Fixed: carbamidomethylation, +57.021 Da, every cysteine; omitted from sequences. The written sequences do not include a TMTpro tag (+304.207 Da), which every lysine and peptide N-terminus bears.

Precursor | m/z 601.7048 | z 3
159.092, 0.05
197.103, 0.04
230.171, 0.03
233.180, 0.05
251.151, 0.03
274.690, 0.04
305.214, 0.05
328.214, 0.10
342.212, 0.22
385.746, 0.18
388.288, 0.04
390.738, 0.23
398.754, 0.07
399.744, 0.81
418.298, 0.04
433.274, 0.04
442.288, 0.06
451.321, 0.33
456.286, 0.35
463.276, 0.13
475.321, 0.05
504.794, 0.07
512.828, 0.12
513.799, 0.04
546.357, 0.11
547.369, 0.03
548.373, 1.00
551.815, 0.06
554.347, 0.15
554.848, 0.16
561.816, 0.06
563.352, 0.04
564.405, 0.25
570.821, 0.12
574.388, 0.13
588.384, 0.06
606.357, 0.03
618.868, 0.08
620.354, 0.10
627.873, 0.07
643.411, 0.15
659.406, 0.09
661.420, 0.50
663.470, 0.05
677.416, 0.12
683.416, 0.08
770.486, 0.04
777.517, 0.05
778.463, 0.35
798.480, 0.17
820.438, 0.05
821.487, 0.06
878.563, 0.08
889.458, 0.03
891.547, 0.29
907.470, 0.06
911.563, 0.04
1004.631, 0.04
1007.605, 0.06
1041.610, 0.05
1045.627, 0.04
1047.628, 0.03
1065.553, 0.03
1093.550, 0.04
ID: QLHLETNVLK
Confidence in the match: confident
Modified residues: only the fixed ones | Elemental formula: C69[13C]14H141N17[15N]4O22 | Explained intensity: 24% | Cleavages seen: 9 of 9 | Protein match: A-kinase anchor protein SPHKAP (Sphkap, Q6NSW3) | Residues: 187-196 | Measured neutral mass: 1802.093 Da | Order taken from the database: none
Fragment annotation: 305.214 is intact tag, 342.212 is b3++, 398.754 is b4++, 433.274 is b1, 451.321 is y1, 463.276 is b5++, 504.794 is b6-H2O++, 513.799 is b6++, 546.357 is b2, 561.816 is b7-H2O++, 564.405 is y2, 570.821 is b7++, 620.354 is b8++, 663.470 is y3, 683.416 is b3, 777.517 is y4, 878.563 is y5, 1007.605 is y6
Probably mixed in: LGVSHIITEPK, 3+, precursor 601.37. Ions: 475.321 is b2, 548.373 is y2, 574.388 is b3, 661.420 is b4, 677.416 is y3, 778.463 is y4, 798.480 is b5, 891.547 is y5, 911.563 is b6, 1004.631 is y6

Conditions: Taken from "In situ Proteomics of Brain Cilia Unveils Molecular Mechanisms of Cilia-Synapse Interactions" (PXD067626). The material is from Mus musculus. Digest: trypsin. Method used for fragmentation: HCD.